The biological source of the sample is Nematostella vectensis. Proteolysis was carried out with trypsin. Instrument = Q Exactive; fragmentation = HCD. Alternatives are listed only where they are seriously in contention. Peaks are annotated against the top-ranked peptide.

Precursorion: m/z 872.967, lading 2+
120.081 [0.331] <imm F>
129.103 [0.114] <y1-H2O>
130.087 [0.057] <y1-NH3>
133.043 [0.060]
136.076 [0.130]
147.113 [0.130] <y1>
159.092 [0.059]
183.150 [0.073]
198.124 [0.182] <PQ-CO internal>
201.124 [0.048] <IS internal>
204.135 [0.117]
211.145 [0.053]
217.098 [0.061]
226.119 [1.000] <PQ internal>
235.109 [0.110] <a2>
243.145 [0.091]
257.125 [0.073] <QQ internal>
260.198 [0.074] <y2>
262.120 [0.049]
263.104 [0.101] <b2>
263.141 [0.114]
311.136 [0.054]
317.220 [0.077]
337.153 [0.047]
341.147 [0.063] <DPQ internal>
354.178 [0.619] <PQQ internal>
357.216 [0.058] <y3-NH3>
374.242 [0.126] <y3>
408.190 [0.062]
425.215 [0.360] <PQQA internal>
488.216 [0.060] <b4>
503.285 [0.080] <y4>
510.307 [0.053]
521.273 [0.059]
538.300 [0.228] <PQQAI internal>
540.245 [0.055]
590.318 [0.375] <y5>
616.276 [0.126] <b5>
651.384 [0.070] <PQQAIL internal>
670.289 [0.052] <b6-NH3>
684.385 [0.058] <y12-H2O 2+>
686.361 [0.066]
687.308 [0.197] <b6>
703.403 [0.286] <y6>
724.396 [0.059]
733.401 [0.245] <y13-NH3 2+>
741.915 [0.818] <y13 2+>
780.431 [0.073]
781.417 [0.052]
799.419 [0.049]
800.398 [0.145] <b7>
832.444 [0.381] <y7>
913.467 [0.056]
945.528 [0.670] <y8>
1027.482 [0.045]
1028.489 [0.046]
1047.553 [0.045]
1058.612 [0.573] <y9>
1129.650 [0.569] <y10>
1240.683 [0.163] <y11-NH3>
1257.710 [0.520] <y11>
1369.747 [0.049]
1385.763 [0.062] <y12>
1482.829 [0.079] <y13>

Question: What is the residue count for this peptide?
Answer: Residue count: 15.

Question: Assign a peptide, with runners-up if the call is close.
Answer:
  FDPQQAILEISENLK, high, 99%

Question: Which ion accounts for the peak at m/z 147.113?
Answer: The signal at m/z 147.113 corresponds to y1, namely the last residue (K), charge 1+.